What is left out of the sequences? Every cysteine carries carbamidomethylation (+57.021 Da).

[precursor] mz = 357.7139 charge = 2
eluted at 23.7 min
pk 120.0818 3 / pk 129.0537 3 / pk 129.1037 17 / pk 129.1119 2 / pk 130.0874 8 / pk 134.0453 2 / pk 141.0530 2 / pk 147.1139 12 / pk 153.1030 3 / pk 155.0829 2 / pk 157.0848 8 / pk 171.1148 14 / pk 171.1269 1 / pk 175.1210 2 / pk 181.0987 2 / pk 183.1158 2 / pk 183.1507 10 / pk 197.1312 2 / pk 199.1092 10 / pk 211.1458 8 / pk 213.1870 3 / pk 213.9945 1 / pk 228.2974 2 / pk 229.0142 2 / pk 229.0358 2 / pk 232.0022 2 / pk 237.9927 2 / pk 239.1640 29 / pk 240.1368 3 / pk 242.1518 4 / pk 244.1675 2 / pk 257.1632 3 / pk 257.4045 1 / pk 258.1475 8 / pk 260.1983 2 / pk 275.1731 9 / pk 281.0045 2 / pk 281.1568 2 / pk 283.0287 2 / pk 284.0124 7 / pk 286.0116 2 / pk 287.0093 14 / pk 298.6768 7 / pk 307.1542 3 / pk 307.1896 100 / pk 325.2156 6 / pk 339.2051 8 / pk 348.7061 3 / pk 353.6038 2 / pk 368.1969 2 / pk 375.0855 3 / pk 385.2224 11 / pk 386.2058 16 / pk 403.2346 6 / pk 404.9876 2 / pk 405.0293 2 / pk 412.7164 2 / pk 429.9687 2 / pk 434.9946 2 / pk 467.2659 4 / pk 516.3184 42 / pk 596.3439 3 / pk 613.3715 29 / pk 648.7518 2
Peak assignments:
147.1139: y1+
275.1731: y2+
403.2346: y3+
516.3184: y4+
613.3715: y5+
307.1896: y5++
199.1092: b2+
129.1037: y1-H2O+
130.0874: y1-NH3+
257.1632: y2-H2O+
258.1475: y2-NH3+
385.2224: y3-H2O+
386.2058: y3-NH3+
596.3439: y5-NH3+
298.6768: y5-NH3++
181.0987: b2-H2O+
171.1148: a2+
348.7061: parent-H2O++
183.1507: internal-PL-CO
211.1458: internal-PL
242.1518: internal-LQ
339.2051: internal-PLQ
467.2659: internal-PLQQ
Possible sequences:
1) TPLQQK (confidence 99%)
Mods: none
Calculated mass: 713.4072 Da
Share of listed intensity explained: 71%
Cleavages seen: 5 of 5
Order taken from the database: none

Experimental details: The sample comes from Homo sapiens. Fragmentation by HCD.